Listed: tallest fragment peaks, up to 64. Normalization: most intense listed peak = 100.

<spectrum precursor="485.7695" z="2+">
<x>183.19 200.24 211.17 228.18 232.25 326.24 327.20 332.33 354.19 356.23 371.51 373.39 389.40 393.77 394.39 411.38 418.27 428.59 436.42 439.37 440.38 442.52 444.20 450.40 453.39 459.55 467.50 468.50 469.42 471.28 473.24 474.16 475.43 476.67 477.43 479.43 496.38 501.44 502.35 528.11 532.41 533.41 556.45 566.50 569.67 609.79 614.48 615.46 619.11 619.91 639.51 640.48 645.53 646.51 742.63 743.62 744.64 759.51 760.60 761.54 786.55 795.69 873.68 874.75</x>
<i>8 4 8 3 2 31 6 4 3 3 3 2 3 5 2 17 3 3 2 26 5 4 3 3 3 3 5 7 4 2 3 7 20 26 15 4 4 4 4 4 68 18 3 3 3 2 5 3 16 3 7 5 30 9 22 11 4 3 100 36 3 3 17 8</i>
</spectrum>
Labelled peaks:
y2 +GR 232.25
y5 +GSV 475.43
y6 +G 532.41
y7 +L 645.53
y8 +D 760.60
y9 +L 873.68
b2 +PL 211.17
b3 +D 326.24
b4 +L 439.37
b5 +G 496.38
b7 +GS 640.48
a2 183.19
a4 411.38
prec-H2O^2 476.67
b4+i 440.38
y6+i 533.41
y7+i 646.51
y8+i 761.54
y9+i 874.75
First choice: PLDLGGSVGR (confidence 99%)
Formula: C41H71N13O14
Calculated monoisotopic mass: 969.5243 Da
Mass error: +0.1 ppm
Matched intensity: 67%
Measured neutral mass: 969.524 Da
Order not fixed by the main ion series: G6-S7, G9-R10

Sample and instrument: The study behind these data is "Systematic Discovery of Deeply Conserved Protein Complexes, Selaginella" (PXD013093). Source species: Selaginella moellendorffii. Sample details: run type: fraction series; material: green tissue; extract: native protein extract, size exclusion chromatography; fraction: SEC fraction 06. Digestion: trypsin. MS used: Orbitrap Fusion Lumos. Fragment tolerance: 0.5 m/z.